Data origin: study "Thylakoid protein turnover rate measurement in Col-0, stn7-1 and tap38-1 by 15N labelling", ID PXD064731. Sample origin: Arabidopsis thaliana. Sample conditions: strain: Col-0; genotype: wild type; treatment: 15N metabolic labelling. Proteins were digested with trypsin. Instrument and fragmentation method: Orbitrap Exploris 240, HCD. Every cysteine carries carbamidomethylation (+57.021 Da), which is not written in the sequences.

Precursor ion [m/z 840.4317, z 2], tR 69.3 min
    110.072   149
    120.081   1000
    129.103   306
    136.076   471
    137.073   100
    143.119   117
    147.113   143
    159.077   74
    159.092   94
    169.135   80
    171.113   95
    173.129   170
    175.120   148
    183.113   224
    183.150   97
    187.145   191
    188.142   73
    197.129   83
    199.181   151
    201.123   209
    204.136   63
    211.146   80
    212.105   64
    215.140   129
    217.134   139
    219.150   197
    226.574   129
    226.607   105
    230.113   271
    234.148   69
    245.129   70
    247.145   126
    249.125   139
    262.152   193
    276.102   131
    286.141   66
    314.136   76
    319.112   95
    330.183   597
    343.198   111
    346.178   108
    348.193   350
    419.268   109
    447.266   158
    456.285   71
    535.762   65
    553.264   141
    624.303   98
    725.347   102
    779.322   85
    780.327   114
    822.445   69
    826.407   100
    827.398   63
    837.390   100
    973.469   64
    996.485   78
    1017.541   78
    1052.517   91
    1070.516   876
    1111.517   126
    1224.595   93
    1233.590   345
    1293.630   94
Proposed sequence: VTFVYPFTTAFGDSK
Probability correct: 90%
Lower-ranked matches: nothing close
Chemical formula: C81H114N16O23
Backbone bonds with an ion: 11 of 14
Labelled peaks:
y1 147.113
y2 234.148
y5 553.264
y6 624.303
y7 725.347
y8 826.407
y9 973.469
y10 1070.516
y10²⁺ 535.762
y11 1233.590
b2 201.123
b3 348.193
b4 447.266
y1-H2O 129.103
y10-H2O 1052.517
b2-H2O 183.113
b3-H2O 330.183
a2 173.129
a4 419.268
int(PF-CO) 217.134
int(FV-CO) 219.150
int(PF) 245.129
int(FV) 247.145
int(TF) 249.125
int(PFT) 346.178
Imm-F 120.081
Imm-Y 136.076